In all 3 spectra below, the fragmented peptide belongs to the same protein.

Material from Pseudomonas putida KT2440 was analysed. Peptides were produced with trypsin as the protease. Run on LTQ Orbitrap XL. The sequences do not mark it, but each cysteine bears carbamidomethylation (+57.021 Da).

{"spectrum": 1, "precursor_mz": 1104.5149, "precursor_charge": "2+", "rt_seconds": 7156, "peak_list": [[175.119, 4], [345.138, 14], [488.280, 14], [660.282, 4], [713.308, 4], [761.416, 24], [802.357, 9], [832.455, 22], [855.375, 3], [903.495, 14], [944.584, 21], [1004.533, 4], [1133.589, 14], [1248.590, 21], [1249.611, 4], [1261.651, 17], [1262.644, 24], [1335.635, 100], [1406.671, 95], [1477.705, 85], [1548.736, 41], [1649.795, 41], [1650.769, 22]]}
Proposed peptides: {"DVSEQTAAASDETAASSVELAR": "95%"}
Marked peaks: 175.119 (y1), 488.280 (y4), 761.416 (y7), 832.455 (y8), 903.495 (y9), 1004.533 (y10), 1133.589 (y11), 1248.590 (y12), 1335.635 (y13), 1406.671 (y14), 1477.705 (y15), 1548.736 (y16), 1649.795 (y17), 660.282 (b6), 802.357 (b8), 713.308 (b7-H2O), 855.375 (b9-H2O), 345.138 (internal SEQ)

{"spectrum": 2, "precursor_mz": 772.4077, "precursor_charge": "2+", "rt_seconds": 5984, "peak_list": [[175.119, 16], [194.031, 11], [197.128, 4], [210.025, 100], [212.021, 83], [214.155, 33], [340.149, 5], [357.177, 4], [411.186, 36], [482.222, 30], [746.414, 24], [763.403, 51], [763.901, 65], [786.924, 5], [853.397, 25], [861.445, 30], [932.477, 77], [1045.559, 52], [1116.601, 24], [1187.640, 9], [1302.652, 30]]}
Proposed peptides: {"QLDAALADTDNLKR": "99%"}
Marked peaks: 175.119 (y1), 746.414 (y6), 861.445 (y7), 932.477 (y8), 1045.559 (y9), 1116.601 (y10), 1187.640 (y11), 1302.652 (y12), 357.177 (b3), 340.149 (b3-NH3), 411.186 (b4-NH3), 482.222 (b5-NH3), 214.155 (a2), 763.403 (precursor-H2O++), 763.901 (precursor-NH3++)

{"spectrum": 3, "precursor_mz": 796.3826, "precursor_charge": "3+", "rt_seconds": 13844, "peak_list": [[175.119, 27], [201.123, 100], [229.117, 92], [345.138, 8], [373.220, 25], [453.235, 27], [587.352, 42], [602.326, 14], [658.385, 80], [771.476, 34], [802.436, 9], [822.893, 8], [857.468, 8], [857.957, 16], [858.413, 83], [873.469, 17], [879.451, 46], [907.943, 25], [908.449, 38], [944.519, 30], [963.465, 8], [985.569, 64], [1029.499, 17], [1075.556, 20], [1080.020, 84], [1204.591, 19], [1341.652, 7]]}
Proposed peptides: {"VETDQVATAMHEMAATVQEVAR": "99%"}
Marked peaks: 175.119 (y1), 602.326 (y5), 802.436 (y7), 873.469 (y8), 944.519 (y9), 1075.556 (y10), 1204.591 (y11), 1341.652 (y12), 822.893 (y15++), 858.413 (y16++), 907.943 (y17++), 1029.499 (y19++), 1080.020 (y20++), 229.117 (b2), 963.465 (y18-NH3++), 201.123 (a2), 345.138 (internal TDQ), 908.449 (y17++ isotope)

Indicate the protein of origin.
Methyl-accepting chemotaxis protein McpS (mcpS, Q88E10).

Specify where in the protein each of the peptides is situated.
QLDAALADTDNLKR (204-217), VETDQVATAMHEMAATVQEVAR (394-415), DVSEQTAAASDETAASSVELAR (604-625).

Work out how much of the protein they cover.
9% of the sequence (58 out of 639 residues).